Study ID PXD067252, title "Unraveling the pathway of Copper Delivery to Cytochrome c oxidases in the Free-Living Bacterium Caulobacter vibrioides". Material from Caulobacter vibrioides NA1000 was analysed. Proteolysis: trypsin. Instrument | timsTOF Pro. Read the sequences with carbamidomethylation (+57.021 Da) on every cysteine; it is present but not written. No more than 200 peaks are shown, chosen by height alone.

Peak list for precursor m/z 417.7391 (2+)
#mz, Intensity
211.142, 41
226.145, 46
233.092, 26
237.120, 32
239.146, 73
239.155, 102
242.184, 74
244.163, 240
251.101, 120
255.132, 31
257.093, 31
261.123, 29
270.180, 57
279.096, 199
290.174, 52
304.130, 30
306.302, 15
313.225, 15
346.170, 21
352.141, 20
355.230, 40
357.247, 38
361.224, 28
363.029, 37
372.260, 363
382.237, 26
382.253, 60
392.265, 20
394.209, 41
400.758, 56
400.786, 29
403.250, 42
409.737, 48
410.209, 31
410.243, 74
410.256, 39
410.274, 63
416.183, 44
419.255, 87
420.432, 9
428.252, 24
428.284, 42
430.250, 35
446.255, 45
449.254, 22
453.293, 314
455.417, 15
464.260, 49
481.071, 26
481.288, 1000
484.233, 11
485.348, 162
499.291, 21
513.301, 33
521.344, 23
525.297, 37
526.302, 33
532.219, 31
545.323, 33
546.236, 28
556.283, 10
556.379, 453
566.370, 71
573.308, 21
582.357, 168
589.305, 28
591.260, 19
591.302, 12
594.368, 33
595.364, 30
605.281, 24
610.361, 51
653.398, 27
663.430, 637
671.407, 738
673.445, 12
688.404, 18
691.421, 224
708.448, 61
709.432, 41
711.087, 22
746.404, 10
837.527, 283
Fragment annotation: 671.407 y(6), 556.379 y(5), 372.260 y(3), 244.163 y(2), 279.096 b(2), 485.348 y(4), 251.101 a(2), 410.274 internal ALKP, 270.180 y(5)-17^2, 355.230 y(3)-17, 653.398 y(6)-18, 428.252 internal DALK, 573.308 b(5)-18, 591.302 b(5)
Matches:
  YDALKPK | 99%
Mods: none
Precursor error: -1.3 ppm
From protein: Molybdate-binding protein (CCNA_00331, A0A0H3C4A9)
Residues: 158-164
Species: Caulobacter vibrioides
Measured neutral mass: 833.464 Da
Residues whose order the peaks leave open: P6-K7